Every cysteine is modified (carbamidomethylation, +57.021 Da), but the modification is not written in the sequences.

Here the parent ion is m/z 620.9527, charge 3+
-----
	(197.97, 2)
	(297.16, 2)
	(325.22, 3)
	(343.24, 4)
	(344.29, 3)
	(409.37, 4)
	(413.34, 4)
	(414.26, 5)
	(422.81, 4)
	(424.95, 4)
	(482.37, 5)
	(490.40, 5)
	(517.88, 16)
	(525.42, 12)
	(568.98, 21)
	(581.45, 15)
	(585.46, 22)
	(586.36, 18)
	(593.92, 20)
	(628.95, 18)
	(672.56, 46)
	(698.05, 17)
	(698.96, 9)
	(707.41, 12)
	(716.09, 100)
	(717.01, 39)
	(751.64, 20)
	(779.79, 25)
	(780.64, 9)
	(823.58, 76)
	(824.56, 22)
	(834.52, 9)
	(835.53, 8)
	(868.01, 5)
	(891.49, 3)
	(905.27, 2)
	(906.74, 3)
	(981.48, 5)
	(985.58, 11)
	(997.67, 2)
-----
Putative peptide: QSSGASSSSFSSGR[Methyl]ASNSR (25%)
Assignments:
716.09  y_14²⁺
823.58  y_17²⁺
672.56  y_13²⁺
779.79  y_16²⁺
585.46  y_11²⁺
751.64  y_15²⁺
628.95  y_12²⁺
414.26  b_5-NH3
424.95  y_8²⁺
343.24  b_4-NH3
197.97  b_2-H2O

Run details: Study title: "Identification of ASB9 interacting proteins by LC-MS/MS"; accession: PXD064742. Sample organism: Mus musculus. Sample conditions: material: testis lysate; treatment: immunoprecipitation with anti-ASB9 antibody; extract: ASB9 immunoprecipitate, in-gel digest. The peptides result from digestion with trypsin. What were the spectra measured on? LTQ Orbitrap Velos. Fragment tolerance: 0.5 m/z.